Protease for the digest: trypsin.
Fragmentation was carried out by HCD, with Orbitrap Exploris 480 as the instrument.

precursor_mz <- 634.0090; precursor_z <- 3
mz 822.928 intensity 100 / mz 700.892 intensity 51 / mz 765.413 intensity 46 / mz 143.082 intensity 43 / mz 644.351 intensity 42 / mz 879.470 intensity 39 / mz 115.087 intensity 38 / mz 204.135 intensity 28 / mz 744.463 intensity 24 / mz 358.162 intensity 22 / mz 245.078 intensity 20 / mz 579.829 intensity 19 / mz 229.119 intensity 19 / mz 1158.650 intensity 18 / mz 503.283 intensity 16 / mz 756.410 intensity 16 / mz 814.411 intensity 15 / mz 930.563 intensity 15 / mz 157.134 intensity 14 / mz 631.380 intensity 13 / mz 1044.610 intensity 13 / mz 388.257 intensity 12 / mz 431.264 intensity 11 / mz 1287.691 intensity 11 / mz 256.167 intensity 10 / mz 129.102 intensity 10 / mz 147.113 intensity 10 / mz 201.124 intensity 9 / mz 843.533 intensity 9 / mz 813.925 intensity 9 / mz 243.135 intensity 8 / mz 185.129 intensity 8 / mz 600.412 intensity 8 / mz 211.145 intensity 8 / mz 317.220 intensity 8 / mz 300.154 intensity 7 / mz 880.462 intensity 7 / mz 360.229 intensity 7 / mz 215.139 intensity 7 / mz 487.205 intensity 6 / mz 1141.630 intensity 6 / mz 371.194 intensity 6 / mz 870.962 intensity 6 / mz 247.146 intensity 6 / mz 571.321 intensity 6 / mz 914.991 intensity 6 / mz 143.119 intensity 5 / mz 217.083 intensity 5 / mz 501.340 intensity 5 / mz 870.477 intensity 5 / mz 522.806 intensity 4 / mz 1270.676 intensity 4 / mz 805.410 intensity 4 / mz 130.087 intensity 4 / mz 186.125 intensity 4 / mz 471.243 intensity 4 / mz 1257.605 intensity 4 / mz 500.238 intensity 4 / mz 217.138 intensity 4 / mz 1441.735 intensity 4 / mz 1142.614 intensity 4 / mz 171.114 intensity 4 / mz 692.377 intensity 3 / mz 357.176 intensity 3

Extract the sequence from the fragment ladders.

Since the precursor at m/z 634.0090 has charge 3+, its neutral mass is 1899.005 Da.

The y series goes from the C-terminus, and its starting value is water plus a proton (19.018):
y1 147.113: +128.095 = K
y2 204.135: +57.022 = G
y3 317.220: +113.085 = L/I
y4 388.257: +71.037 = A
y5 503.283: +115.026 = D
y6 631.380: +128.097 = K
y7 744.463: +113.083 = L/I
y8 843.533: +99.070 = V
y9 930.563: +87.030 = S
y10 1044.610: +114.047 = N
y11 1158.650: +114.040 = N
y12 1287.691: +129.041 = E
Gap from the last y ion to MH+: 612.32 = a gap that this step does not resolve

Here is the b series, read from the N-terminus and starting from a proton (1.007):
b2 143.082: +142.075 = a mass that would fit A + A
b3 256.167: +113.085 = L/I
b4 371.194: +115.027 = D
b5 500.238: +129.044 = E

Across the two ladders, b 500.238 to the complement of y 1287.691: 113.09 = L/I

What the steps support is <142.075>LDELENNSVLKDALGK; they leave the rest open. Mass does not tell L from I, so L stands for either.

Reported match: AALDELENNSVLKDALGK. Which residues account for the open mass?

142.075 Da is AA, whose residues add up to 142.074.
Its calculated mass is 1898.995 Da, and the precursor gives 1899.005.

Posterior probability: 99%
Fragment assignments:
mz,ion
147.113,y1
204.135,y2
317.220,y3
388.257,y4
503.283,y5
631.380,y6
744.463,y7
843.533,y8
930.563,y9
1044.610,y10
522.806,y10++
1158.650,y11
579.829,y11++
1287.691,y12
644.351,y12++
700.892,y13++
765.413,y14++
822.928,y15++
879.470,y16++
914.991,y17++
143.082,b2
256.167,b3
371.194,b4
500.238,b5
129.102,y1-H2O
130.087,y1-NH3
186.125,y2-H2O
1141.630,y11-NH3
571.321,y11-NH3++
1270.676,y12-NH3
692.377,y13-NH3++
756.410,y14-H2O++
813.925,y15-H2O++
814.411,y15-NH3++
870.962,y16-NH3++
115.087,a2
143.119,internal LG-CO
157.134,internal AL-CO
171.114,internal LG
185.129,internal AL
201.124,internal LD-CO
215.139,internal EL-CO
217.083,internal DE-CO
229.119,internal LD
243.135,internal EL
245.078,internal DE
300.154,internal ALD
357.176,internal LEN
358.162,internal LDE
471.243,internal LDEL
487.205,internal DELE